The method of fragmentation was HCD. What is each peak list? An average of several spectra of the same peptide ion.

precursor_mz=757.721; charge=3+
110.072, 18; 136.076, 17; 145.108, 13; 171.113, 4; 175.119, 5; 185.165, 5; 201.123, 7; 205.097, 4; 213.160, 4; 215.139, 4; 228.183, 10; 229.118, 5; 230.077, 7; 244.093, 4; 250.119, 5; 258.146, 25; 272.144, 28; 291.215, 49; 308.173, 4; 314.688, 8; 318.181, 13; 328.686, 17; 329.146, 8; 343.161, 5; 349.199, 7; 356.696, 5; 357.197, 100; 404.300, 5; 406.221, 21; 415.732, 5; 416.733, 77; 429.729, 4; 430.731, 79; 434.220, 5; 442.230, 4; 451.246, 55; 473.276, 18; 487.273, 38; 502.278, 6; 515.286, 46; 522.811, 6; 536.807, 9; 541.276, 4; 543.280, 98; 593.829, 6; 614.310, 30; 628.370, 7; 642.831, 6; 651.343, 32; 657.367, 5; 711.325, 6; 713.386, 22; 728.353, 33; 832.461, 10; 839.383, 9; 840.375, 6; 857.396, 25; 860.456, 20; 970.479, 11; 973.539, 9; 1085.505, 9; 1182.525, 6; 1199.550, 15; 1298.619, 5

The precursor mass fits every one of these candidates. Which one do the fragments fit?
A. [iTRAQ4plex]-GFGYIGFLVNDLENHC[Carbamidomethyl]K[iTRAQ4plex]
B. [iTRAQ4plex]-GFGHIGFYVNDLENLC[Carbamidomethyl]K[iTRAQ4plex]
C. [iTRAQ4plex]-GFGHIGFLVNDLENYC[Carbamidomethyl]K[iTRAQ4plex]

Choice C, [iTRAQ4plex]-GFGHIGFLVNDLENYC[Carbamidomethyl]K[iTRAQ4plex].

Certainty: high
Peak annotations: 110.072 -> immonium H, 136.076 -> immonium Y, 145.108 -> intact tag, 171.113 -> internal IG, 185.165 -> internal LV-CO, 201.123 -> internal DL-CO, 205.097 -> internal FG, 213.160 -> internal LV, 229.118 -> internal DL, 230.077 -> internal ND, 244.093 -> internal EN, 272.144 -> b4^2, 291.215 -> y1, 308.173 -> internal GHI, 318.181 -> internal IGF, 328.686 -> b5^2, 329.146 -> internal VND, 343.161 -> internal NDL, 349.199 -> b2, 357.197 -> b6^2, 406.221 -> b3, 430.731 -> b7^2, 434.220 -> y2-NH3, 442.230 -> internal LVND, 451.246 -> y2, 487.273 -> b8^2, 515.286 -> a4, 536.807 -> b9^2, 543.280 -> b4, 593.829 -> b10^2, 614.310 -> y3, 642.831 -> b11-NH3^2, 651.343 -> b11^2, 711.325 -> y4-NH3, 713.386 -> b6, 728.353 -> y4, 832.461 -> a7, 839.383 -> y5-H2O, 840.375 -> y5-NH3, 857.396 -> y5, 860.456 -> b7, 970.479 -> y6, 973.539 -> b8, 1085.505 -> y7, 1182.525 -> y8-NH3, 1199.550 -> y8, 1298.619 -> y9